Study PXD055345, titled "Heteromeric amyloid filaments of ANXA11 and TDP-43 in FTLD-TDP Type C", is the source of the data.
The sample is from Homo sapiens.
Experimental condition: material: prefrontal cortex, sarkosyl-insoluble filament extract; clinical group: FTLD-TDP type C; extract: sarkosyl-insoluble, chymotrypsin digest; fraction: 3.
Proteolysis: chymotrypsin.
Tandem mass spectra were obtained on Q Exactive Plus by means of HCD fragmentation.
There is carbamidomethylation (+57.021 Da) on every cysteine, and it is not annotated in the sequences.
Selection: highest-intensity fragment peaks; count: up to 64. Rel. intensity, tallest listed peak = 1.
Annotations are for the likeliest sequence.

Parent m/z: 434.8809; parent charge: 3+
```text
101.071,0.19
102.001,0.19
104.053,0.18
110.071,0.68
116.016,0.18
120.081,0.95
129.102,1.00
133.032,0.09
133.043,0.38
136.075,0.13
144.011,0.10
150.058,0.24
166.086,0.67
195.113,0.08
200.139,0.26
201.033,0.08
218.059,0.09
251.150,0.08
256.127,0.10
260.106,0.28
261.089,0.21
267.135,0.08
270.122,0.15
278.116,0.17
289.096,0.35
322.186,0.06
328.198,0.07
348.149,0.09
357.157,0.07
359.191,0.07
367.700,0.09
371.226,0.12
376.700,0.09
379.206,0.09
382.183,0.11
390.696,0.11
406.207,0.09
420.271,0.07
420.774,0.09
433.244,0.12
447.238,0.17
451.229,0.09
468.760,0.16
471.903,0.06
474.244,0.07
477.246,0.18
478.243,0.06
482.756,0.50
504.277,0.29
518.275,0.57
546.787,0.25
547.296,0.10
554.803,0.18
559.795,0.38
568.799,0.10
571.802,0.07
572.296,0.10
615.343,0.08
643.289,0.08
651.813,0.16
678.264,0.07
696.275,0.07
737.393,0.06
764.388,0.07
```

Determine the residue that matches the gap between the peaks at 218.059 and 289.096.
Observed difference: 71.037. Matching residue: alanine (A). Residue mass: 71.037.

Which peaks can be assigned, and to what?
- y1, 150.058
- y2, 278.116
- y3, 406.207
- y4, 477.246
- y7, 764.388
- y8²⁺, 451.229
- y11²⁺, 571.802
- b2, 218.059
- b3, 289.096
- b5²⁺, 270.122
- b7²⁺, 357.157
- y2-H2O, 260.106
- y2-NH3, 261.089
- b7-H2O²⁺, 348.149
- a1, 133.043
- prec²⁺, 651.813
- int(AIH), 322.186
- int(AKQ), 328.198
- int(SSIA), 359.191
- int(GAIH), 379.206
- imm Q, 101.071
- imm M, 104.053
- imm H, 110.071

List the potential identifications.
1. CGAIHSSIAKQM (prob. 0.99)

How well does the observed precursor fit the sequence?
Computed m/z 434.8813, giving -0.9 ppm error.

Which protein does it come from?
ATP synthase F(1) complex subunit gamma, mitochondrial (ATP5F1C, P36542), residues 103 to 114.

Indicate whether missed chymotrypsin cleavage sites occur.
Zero missed sites.

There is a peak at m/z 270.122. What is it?
Peak at m/z 270.122, assigned b5²⁺: the first 5 residues (CGAIH), charge 2+.